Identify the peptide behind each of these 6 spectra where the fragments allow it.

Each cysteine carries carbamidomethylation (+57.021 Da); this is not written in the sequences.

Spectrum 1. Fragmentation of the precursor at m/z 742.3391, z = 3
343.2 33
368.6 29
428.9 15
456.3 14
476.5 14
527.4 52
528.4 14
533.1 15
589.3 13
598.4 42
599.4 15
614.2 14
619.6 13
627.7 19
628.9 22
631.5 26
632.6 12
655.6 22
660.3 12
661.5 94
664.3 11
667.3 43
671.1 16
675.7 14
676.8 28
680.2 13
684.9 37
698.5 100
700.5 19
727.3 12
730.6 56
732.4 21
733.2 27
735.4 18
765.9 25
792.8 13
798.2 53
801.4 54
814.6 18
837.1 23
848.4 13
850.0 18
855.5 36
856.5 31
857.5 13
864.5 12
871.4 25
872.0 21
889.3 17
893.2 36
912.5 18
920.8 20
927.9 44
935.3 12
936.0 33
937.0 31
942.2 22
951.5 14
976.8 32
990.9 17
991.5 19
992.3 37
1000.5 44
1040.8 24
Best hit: KQEFMSDT[+79.9663]NLSEHAAIPAR (0.70) / KQEFMS[+79.9663]DTNLSEHAAIPAR (0.20) / KQEFMSDTNLS[+79.9663]EHAAIPAR (0.10)
Localization is not certain.
Organism: Mus musculus
Annotated peaks (first sequence): y3+ at 343.2, y4+ at 456.3, y5+ at 527.4, y6+ at 598.4, y7+ at 735.4, y8+ at 864.5, y9+ at 951.5, y9++ at 476.5, y10++ at 533.1, y12++ at 680.2, b5+ at 664.3, b13++ at 814.6, b14++ at 850.0, b16++ at 942.2, y12-H3PO4++ at 631.5, b7-H2O+ at 848.4, b16-H3PO4++ at 893.2, y5+ iso1 at 528.4, y6+ iso1 at 599.4

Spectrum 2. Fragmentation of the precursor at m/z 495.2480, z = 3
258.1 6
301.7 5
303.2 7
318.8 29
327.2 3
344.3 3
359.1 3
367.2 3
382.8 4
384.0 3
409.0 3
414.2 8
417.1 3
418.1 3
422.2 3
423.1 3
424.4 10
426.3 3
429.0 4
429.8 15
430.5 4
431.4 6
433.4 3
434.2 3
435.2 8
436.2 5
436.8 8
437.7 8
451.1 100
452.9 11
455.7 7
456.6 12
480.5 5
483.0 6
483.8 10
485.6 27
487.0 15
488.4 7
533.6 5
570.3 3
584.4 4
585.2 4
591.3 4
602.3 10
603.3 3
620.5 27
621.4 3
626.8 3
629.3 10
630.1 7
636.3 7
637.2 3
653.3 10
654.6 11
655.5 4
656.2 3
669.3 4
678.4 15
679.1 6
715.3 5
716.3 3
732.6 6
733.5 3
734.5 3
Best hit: KPTFQLSS[+79.9663]PDRK (0.65) / KPTFQLS[+79.9663]SPDRK (0.30)
Localization is not certain.
Organism: Mus musculus
Annotated peaks (first sequence): y2+ at 303.2, y11++ at 678.4, y11+++ at 452.9, b3+ at 327.2, b5+ at 602.3, b8++ at 485.6, y11-H3PO4++ at 629.3, b11-H3PO4++ at 620.5, b5+ iso1 at 603.3

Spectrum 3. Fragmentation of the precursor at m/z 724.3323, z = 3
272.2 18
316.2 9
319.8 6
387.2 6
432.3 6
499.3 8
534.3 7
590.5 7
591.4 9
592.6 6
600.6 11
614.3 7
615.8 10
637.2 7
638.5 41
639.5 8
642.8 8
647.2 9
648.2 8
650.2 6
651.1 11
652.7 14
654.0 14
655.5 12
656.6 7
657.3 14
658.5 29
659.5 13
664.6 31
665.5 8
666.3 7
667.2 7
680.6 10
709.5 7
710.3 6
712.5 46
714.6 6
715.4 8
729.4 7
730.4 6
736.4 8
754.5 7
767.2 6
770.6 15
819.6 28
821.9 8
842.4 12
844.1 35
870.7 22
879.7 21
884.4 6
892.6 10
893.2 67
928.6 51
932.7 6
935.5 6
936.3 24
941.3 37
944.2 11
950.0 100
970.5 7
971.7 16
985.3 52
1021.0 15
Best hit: MALAFTEQEEREPPS[+79.9663]LSR (0.50) / MALAFTEQEEREPPSLS[+79.9663]R (0.45)
Localization is not certain.
Organism: Mus musculus
Annotated peaks (first sequence): y6+ at 736.4, y13++ at 819.6, y14++ at 893.2, y15++ at 928.6, y16++ at 985.3, y16+++ at 657.3, b3+ at 316.2, b4+ at 387.2, b5+ at 534.3, b11++ at 654.0, y6-H3PO4+ at 638.5, y6-H3PO4++ at 319.8, y10-H3PO4++ at 591.4, y11-H3PO4++ at 655.5, y13-H3PO4++ at 770.6, y14-H3PO4++ at 844.1, y15-H3PO4++ at 879.7, y16-H3PO4++ at 936.3, y17-H3PO4++ at 971.7, b17-H3PO4++ at 950.0, y6-H3PO4+ iso1 at 639.5

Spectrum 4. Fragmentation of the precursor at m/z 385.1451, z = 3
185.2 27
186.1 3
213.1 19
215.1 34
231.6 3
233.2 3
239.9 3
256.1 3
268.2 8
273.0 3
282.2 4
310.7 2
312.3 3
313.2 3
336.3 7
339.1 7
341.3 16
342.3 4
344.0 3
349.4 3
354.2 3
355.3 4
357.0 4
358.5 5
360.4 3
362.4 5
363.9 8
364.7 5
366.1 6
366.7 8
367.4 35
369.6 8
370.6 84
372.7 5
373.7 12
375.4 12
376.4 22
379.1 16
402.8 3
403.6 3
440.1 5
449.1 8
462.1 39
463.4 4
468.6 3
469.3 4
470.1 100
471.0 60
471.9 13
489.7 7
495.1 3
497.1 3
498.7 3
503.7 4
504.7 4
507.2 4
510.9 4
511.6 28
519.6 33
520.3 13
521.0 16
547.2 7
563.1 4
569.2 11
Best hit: NT[+79.9663]T[+79.9663]GTGRMR (0.95)
Calculated monoisotopic mass: 1152.4148 Da
Mass error: -1.2 ppm
Matched intensity: 8%
Organism: Mus musculus
Annotated peaks: y3+ at 462.1, y8++ at 520.3, a3+ at 449.1

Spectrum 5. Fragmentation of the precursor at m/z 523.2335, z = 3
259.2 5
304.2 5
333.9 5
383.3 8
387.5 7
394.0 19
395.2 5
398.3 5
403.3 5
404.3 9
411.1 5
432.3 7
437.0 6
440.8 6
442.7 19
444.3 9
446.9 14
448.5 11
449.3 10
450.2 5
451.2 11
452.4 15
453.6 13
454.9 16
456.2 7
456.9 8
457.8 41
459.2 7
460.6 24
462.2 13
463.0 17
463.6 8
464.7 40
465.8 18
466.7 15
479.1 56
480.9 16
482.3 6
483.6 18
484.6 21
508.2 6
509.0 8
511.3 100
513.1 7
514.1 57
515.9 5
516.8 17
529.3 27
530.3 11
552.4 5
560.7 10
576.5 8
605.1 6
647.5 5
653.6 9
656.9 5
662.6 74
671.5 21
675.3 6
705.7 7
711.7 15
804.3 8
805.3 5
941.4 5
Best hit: T[+79.9663]RYGSQEHPIGDK (0.75) / TRYGS[+79.9663]QEHPIGDK (0.20)
Localization is not certain.
Organism: Mus musculus
Annotated peaks (first sequence): y4+ at 432.3, y5+ at 529.3, y6++ at 333.9, y7++ at 398.3, y8++ at 462.2, b12++ at 711.7, b6-H3PO4+ at 675.3, b7-H3PO4+ at 804.3, b8-H3PO4+ at 941.4, b10-H3PO4++ at 576.5, b11-H3PO4++ at 605.1, b12-H3PO4++ at 662.6, b8-H2O++ or y5-H2O+ at 511.3, y5+ iso1 at 530.3, b7-H3PO4+ iso1 at 805.3

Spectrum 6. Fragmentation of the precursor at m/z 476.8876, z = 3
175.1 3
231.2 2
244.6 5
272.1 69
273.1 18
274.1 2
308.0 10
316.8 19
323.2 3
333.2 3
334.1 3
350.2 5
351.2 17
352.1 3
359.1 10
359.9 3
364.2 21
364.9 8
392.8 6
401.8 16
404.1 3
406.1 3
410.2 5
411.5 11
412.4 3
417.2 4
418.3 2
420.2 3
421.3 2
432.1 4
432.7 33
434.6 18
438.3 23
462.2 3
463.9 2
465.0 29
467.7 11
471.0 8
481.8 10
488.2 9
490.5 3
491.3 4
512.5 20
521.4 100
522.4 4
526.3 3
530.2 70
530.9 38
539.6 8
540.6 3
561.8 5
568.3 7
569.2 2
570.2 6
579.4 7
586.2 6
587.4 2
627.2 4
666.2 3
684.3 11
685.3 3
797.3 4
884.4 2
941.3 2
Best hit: RGHHGSLGTSS[+79.9663]PR (0.85) / RGHHGSLGTS[+79.9663]SPR (0.10)
Localization is not certain.
Calculated monoisotopic mass: 1427.6419 Da
Mass error: -0.7 ppm
Matched intensity: 40%
Organism: Mus musculus
Annotated peaks (first sequence): y1+ at 175.1, y2+ at 272.1, y4+ at 526.3, y5+ at 627.2, y6+ at 684.3, y7+ at 797.3, y8+ at 884.4, y9+ at 941.3, y10++ at 539.6, b3+ at 351.2, b4+ at 488.2, b6++ at 316.8, b8++ at 401.8, y6-H3PO4+ at 586.2, y7-H3PO4++ at 350.2, b3-H2O+ at 333.2, b7-H2O++ at 364.2, b11-H3PO4++ at 530.2, a3+ at 323.2, b6-H2O++ or b6-NH3++ at 308.0, b3+ iso1 at 352.1, y6+ iso1 at 685.3

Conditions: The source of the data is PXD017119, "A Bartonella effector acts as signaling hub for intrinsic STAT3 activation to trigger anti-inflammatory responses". The origin of the sample is Mus musculus. Spectra were acquired on LTQ Orbitrap Elite. Fragment m/z values are accurate only to about 0.5.